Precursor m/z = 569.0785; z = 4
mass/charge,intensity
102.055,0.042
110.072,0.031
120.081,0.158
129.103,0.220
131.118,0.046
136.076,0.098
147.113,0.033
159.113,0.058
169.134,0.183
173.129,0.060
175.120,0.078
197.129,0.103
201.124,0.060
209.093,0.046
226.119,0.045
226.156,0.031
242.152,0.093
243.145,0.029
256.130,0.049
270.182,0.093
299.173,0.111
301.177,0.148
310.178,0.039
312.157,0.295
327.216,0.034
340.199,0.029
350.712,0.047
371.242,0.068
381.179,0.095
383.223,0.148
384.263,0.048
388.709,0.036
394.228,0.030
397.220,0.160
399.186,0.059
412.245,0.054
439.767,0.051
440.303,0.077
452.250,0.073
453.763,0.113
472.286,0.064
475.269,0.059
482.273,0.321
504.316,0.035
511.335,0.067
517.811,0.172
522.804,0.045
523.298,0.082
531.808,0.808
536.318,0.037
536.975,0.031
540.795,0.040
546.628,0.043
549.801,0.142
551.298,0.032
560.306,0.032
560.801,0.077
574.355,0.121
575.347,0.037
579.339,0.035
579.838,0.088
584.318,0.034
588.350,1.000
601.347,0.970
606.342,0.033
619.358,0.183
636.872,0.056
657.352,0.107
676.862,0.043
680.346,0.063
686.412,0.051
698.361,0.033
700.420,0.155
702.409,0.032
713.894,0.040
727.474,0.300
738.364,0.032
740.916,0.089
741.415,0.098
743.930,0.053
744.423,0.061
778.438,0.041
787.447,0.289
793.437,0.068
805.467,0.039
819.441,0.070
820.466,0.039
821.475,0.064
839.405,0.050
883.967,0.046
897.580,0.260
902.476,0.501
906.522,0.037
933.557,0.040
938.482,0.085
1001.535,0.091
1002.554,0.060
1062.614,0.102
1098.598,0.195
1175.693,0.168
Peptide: not identified
Neutral mass: 2272.285 Da

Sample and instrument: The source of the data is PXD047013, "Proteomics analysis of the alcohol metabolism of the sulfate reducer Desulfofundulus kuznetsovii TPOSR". Species of origin: Desulfofundulus sp. TPOSR. Recorded for this sample: strain: TPOSR (DSM 110707); genome: GCF_011393055.1; material: cells; treatment: lactate (20 mM) as electron donor; time: mid-exponential phase. The proteins underwent trypsin digestion. Acquisition details: instrument Orbitrap Exploris 480, fragmentation HCD.